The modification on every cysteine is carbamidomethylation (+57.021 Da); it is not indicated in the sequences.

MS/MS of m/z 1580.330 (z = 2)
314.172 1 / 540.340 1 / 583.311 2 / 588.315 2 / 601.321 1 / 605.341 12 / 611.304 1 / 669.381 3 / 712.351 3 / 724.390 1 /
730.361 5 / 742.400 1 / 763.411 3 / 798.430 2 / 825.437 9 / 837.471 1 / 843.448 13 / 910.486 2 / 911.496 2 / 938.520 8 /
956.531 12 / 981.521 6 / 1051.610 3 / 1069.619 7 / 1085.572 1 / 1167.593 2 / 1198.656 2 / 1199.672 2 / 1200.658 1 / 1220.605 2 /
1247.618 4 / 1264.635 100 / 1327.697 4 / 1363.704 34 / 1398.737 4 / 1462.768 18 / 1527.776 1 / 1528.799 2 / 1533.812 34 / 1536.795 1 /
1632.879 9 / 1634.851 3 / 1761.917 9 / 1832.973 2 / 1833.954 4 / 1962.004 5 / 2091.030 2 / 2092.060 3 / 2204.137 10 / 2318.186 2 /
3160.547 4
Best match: TSVELAELILEEAEVAVVPGEAFGTPGYLR 0.99
Mods: none
Monoisotopic mass: 3158.6387 Da
Share of listed intensity explained: 90%
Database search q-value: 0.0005
Protein match: Aminotransferase (SRIMR7_22210, A0ABY3Z8T3)
Residues: 359-388
Organism: Streptomyces rimosus
Measured neutral mass: 3158.645 Da
Order not fixed by the main ion series: T1-A6, G20-E21, G24-T25, P26-R30
Fragment ions:
| m/z | ion |
|---|---|
| 605.34 | y5 |
| 763.41 | y7 |
| 910.49 | y8 |
| 981.52 | y9 |
| 1167.59 | y11 |
| 1264.64 | y12 |
| 1363.70 | y13 |
| 1462.77 | y14 |
| 1533.81 | y15 |
| 1632.88 | y16 |
| 1761.92 | y17 |
| 1832.97 | y18 |
| 1962.00 | y19 |
| 2091.03 | y20 |
| 2204.14 | y21 |
| 601.32 | b6 |
| 730.36 | b7 |
| 843.45 | b8 |
| 956.53 | b9 |
| 1069.62 | b10 |
| 1198.66 | b11 |
| 1327.70 | b12 |
| 1398.74 | b13 |
| 1527.78 | b14 |
| 588.32 | y5-17 |
| 1247.62 | y12-17 |
| 583.31 | b6-18 |
| 712.35 | b7-18 |
| 825.44 | b8-18 |
| 938.52 | b9-18 |
| 1051.61 | b10-18 |
| 314.17 | internal-ELA |

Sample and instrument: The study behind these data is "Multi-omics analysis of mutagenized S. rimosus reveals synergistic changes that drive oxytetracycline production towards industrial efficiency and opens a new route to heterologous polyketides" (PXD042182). Species sampled: Streptomyces rimosus subsp. rimosus. Sample conditions: material: cells. The proteins had been digested by trypsin. Measurements were performed with Q Exactive HF as the instrument. Where isotope peaks gave a fragment's charge, it was converted to its singly charged m/z.